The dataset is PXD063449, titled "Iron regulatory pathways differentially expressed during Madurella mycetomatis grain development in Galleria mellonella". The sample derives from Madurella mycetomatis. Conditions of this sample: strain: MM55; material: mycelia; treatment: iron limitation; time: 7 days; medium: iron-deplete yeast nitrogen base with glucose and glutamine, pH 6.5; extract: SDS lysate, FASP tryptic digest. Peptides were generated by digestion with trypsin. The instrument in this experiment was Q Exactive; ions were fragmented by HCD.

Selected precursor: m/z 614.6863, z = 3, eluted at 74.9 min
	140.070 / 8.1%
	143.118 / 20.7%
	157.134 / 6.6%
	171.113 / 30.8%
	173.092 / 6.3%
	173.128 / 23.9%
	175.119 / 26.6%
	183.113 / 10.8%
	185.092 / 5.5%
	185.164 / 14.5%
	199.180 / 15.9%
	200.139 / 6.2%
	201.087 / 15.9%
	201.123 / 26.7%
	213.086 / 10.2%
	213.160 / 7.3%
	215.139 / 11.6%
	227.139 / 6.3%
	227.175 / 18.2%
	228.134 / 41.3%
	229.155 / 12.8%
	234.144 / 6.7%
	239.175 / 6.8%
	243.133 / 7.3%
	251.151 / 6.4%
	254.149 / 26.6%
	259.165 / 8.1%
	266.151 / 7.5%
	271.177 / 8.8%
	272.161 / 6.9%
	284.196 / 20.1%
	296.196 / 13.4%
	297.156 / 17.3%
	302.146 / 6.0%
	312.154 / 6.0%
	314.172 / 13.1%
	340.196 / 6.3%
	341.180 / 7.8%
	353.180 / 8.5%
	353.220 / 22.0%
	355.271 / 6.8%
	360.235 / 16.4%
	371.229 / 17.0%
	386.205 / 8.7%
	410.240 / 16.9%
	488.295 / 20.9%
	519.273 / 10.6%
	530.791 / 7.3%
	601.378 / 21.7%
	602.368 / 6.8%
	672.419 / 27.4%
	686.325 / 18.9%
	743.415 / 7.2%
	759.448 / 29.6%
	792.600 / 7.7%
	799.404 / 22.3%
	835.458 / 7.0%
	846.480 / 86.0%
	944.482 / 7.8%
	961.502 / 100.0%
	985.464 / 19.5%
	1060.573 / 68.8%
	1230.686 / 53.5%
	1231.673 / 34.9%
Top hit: GGLASLIGLVDSSALQGKR (near certain, 99%)
Theoretical neutral mass: 1841.0371 Da; Bond coverage: 12 of 18; Peptide ends: one end was not made by the enzyme; Residues whose order the peaks leave open: G1-L3, A4-S5, G8-L9, G17-K18
Fragment matches:
	140.070 / 8.1% n/a
	143.118 / 20.7% internal GL-CO
	157.134 / 6.6% n/a
	171.113 / 30.8% internal GL
	173.092 / 6.3% n/a
	173.128 / 23.9% internal SL-CO
	175.119 / 26.6% y1
	183.113 / 10.8% internal SL-H2O
	185.092 / 5.5% n/a
	185.164 / 14.5% internal LV-CO
	199.180 / 15.9% internal LI-CO
	200.139 / 6.2% a3
	201.087 / 15.9% n/a
	201.123 / 26.7% internal SL
	213.086 / 10.2% n/a
	213.160 / 7.3% internal LV
	215.139 / 11.6% n/a
	227.139 / 6.3% n/a
	227.175 / 18.2% internal LI
	228.134 / 41.3% b3
	229.155 / 12.8% n/a
	234.144 / 6.7% n/a
	239.175 / 6.8% n/a
	243.133 / 7.3% n/a
	251.151 / 6.4% n/a
	254.149 / 26.6% internal LAS-H2O
	259.165 / 8.1% n/a
	266.151 / 7.5% n/a
	271.177 / 8.8% n/a
	272.161 / 6.9% internal LAS
	284.196 / 20.1% internal LIG
	296.196 / 13.4% n/a
	297.156 / 17.3% n/a
	302.146 / 6.0% n/a
	312.154 / 6.0% n/a
	314.172 / 13.1% n/a
	340.196 / 6.3% n/a
	341.180 / 7.8% n/a
	353.180 / 8.5% n/a
	353.220 / 22.0% n/a
	355.271 / 6.8% n/a
	360.235 / 16.4% y3
	371.229 / 17.0% internal SLIG
	386.205 / 8.7% b5
	410.240 / 16.9% n/a
	488.295 / 20.9% y4
	519.273 / 10.6% n/a
	530.791 / 7.3% y10(2+)
	601.378 / 21.7% y5
	602.368 / 6.8% n/a
	672.419 / 27.4% y6
	686.325 / 18.9% n/a
	743.415 / 7.2% n/a
	759.448 / 29.6% y7
	792.600 / 7.7% n/a
	799.404 / 22.3% n/a
	835.458 / 7.0% n/a
	846.480 / 86.0% y8
	944.482 / 7.8% y9-NH3
	961.502 / 100.0% y9
	985.464 / 19.5% n/a
	1060.573 / 68.8% y10
	1230.686 / 53.5% y12
	1231.673 / 34.9% n/a